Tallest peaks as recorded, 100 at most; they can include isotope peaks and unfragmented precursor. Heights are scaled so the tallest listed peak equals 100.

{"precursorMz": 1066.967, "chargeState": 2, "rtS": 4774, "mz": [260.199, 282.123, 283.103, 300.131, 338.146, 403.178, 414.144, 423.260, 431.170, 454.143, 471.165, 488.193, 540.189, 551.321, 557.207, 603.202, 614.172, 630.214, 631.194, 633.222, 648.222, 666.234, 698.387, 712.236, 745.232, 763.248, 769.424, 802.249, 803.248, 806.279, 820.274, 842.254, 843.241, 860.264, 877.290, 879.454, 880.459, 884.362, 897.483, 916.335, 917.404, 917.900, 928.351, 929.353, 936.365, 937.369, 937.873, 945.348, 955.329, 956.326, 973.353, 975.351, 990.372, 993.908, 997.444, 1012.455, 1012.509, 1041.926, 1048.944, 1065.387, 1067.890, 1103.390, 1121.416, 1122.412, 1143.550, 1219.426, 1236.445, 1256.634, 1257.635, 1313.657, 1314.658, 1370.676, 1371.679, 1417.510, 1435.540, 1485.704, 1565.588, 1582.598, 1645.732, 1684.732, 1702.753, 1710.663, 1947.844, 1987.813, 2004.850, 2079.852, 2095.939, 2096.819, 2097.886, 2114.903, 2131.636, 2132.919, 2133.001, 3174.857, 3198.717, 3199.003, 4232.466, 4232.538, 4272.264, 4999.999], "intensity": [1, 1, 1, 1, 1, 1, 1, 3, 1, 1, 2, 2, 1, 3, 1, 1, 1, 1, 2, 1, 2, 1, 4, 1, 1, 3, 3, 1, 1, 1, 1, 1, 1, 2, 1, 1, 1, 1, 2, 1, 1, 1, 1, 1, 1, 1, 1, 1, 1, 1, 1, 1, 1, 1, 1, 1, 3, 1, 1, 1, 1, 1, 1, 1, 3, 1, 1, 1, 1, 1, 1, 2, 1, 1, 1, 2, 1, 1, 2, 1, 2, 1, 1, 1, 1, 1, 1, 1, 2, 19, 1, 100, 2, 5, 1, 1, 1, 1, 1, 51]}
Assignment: QGNMGC(+57.02)NGGLMDQAFEYIK (0.90)
Modifications: carbamidomethylation on C6; Monoisotopic mass: 2131.9125 Da; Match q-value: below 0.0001; Measured neutral mass: 2131.919 Da; Order not fixed by the main ion series: N7-E16, I18-K19
What each peak is: 260.20 y2, 283.10 b3-NH3, 300.13 b3, 403.18 a4, 414.14 b4-NH3, 423.26 y3, 431.17 b4, 471.17 b5-NH3, 488.19 b5, 630.21 b6-H2O, 631.19 b6-NH3, 648.22 b6, 745.23 b7-NH3, 917.40 y16++, 917.90 y16++ isotope, 1485.70 y13, 1645.73 y14, 1684.73 y15-H2O, 1702.75 y15, 1710.66 b16, 1947.84 y17, 2004.85 y18, 2132.92 p

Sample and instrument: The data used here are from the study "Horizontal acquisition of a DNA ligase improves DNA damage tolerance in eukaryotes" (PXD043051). The biological source of the sample is Adineta vaga. The sample: material: whole animal soluble protein extract. The digest was prepared with trypsin. The data come from timsTOF Pro.